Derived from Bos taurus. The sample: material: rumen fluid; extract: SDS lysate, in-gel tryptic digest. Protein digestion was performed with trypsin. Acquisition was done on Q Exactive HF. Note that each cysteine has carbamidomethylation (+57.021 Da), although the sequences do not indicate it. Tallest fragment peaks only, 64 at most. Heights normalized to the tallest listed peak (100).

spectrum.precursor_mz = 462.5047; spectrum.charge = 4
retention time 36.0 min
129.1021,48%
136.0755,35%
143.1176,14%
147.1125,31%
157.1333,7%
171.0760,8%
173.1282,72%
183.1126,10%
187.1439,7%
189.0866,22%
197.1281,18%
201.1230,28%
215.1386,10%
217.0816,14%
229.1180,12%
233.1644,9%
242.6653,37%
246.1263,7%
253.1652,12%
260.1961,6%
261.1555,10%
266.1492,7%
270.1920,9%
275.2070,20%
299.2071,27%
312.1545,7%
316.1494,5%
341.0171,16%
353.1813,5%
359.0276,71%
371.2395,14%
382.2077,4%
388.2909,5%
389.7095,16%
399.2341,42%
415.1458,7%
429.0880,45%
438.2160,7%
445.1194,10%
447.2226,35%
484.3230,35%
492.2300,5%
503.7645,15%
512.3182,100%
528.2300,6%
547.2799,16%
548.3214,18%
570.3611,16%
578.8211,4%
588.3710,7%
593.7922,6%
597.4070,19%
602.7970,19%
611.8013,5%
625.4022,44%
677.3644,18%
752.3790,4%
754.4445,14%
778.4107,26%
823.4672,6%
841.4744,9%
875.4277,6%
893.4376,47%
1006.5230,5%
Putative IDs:
#1 IRELLESLDTECIKK - 99%
Calculated mass: 1845.9870 Da; Precursor error: +1.5 ppm; Backbone bonds with an ion: 13 of 14; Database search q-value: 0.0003; Observed mass: 1845.990 Da; Stretches of unproven order: I1-R2
Explained peaks: {"129.1021": "y1-H2O", "147.1125": "y1", "173.1282": "int. SL-CO", "183.1126": "int. SL-H2O", "189.0866": "int. ES-CO", "201.1230": "int. SL", "217.0816": "int. ES", "229.1180": "int. LD", "253.1652": "b2-NH3", "266.1492": "y4-NH3++", "270.1920": "b2", "275.2070": "y2", "316.1494": "int. SLD", "371.2395": "a3", "382.2077": "b3-NH3", "388.2909": "y3", "389.7095": "y6++", "399.2341": "b3", "438.2160": "y7-H2O++", "447.2226": "y7++", "484.3230": "a4", "503.7645": "y8++", "512.3182": "b4", "547.2799": "y9++", "548.3214": "y4", "597.4070": "a5", "602.7970": "y10-H2O++", "611.8013": "y10++", "625.4022": "b5", "677.3644": "y5", "754.4445": "b6", "778.4107": "y6", "823.4672": "b7-H2O", "841.4744": "b7", "875.4277": "y7-H2O", "893.4376": "y7", "1006.5230": "y8"}